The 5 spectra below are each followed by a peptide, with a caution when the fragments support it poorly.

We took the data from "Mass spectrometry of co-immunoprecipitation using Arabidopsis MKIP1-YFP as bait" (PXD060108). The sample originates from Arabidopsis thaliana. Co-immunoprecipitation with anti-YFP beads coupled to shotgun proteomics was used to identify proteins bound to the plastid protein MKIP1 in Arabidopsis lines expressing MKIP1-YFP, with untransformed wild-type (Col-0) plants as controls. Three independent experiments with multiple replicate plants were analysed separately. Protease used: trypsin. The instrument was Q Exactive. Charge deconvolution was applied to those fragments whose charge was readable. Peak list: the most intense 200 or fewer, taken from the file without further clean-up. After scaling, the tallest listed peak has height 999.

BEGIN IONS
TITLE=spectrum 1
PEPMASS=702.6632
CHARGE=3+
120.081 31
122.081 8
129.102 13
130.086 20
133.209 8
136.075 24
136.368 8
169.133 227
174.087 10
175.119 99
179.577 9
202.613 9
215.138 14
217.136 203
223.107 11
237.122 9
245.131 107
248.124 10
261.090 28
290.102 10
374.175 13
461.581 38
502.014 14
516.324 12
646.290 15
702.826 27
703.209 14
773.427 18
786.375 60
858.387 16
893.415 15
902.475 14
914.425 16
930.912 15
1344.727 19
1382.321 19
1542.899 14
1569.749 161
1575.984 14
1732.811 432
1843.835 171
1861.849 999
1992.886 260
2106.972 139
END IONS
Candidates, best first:
* LMEYGNMLVMEQENVKR plus a sodium ion in place of a proton (+21.982 Da), site not determined (confidence 40%)
Interpreted peaks: 1861.849 [y15+], 1732.811 [y14+], 1992.886 [y16+], 217.136 [a2+], 1843.835 [y15-H2O+], 1569.749 [y13+], 245.131 [b2+], 175.119 [y1+], 261.090 [ME internal], 136.075 [Imm-Y], 773.427 [y6+], 858.387 [y14-NH3++], 374.175 [b3+], 516.324 [y4+]

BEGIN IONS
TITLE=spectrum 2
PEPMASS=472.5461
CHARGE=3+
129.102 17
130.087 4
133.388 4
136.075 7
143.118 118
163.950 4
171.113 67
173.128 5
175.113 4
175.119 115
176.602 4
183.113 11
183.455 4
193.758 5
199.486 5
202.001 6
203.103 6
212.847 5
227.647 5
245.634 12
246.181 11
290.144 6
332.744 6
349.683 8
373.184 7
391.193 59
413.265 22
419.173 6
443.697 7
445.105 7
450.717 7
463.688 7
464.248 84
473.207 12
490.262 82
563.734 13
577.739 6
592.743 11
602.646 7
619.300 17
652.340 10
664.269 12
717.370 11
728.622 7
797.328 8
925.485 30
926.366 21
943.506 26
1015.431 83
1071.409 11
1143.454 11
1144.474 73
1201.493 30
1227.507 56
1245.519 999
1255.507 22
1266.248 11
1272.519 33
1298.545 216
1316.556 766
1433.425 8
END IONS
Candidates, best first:
* VATEESSAEVTDR and a sodium ion in place of a proton (+21.982 Da), position not fixed by the fragments (confidence 90%)
Protein match: Dehydrin ERD14 (ERD14, P42763)
Interpreted peaks: 1245.519 [y11+], 1316.556 [y12+], 1298.545 [y12-H2O+], 143.118 [a2+], 175.119 [y1+], 1015.431 [y9+], 490.262 [y4+], 1144.474 [y10+], 171.113 [b2+], 391.193 [y3+], 1227.507 [y11-H2O+], 926.366 [b9+], 619.300 [y5+], 563.734 [y10-H2O++], 245.634 [y4++], 797.328 [b8+], 373.184 [y3-H2O+], 290.144 [y2+]

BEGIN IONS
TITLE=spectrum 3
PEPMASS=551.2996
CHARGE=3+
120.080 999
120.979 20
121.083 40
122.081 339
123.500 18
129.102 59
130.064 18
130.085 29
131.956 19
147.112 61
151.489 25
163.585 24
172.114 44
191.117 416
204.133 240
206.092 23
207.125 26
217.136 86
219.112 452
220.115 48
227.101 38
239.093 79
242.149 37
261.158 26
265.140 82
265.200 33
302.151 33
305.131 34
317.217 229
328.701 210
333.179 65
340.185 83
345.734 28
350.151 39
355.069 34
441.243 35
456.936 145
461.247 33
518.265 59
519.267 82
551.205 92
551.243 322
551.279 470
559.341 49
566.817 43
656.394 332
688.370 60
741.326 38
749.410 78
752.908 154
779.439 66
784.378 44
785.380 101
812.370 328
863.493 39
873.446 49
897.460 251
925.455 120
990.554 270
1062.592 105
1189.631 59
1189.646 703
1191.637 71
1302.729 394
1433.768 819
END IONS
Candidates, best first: not identified

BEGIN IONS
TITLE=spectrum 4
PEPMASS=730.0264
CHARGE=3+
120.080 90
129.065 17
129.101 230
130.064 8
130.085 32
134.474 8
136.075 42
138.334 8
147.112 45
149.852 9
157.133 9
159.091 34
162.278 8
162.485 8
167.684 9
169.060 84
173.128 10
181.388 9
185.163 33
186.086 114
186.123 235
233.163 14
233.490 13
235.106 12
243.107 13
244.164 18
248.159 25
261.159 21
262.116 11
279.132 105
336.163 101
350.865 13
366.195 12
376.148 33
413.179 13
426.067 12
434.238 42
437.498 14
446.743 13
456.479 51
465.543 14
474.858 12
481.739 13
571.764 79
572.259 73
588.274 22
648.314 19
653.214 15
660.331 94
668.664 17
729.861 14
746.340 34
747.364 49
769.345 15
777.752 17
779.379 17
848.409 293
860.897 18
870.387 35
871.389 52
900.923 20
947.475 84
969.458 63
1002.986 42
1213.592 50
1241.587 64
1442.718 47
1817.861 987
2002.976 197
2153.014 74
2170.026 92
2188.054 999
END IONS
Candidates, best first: unassigned

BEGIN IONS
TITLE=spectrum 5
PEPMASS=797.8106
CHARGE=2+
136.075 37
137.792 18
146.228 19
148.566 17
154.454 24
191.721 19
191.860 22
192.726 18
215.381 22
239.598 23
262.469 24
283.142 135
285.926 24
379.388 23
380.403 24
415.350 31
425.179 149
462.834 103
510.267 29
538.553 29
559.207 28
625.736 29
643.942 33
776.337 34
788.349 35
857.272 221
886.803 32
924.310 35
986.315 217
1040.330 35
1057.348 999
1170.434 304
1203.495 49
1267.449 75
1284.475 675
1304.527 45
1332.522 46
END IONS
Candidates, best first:
* YFNIAENEAEEED with a sodium ion in place of a proton (+21.982 Da) (unlocalised) (confidence 90%)
Protein match: Large ribosomal subunit protein eL22y (RPL22C, Q9FE58)
Interpreted peaks: 1057.348 [y9+], 1284.475 [y11+], 1170.434 [y10+], 857.272 [y7+], 986.315 [y8+], 425.179 [b3+], 283.142 [a2+], 1267.449 [y11-NH3+], 1203.495 [b10+], 1332.522 [b11+], 1304.527 [a11+], 136.075 [Imm-Y], 1040.330 [y9-NH3+]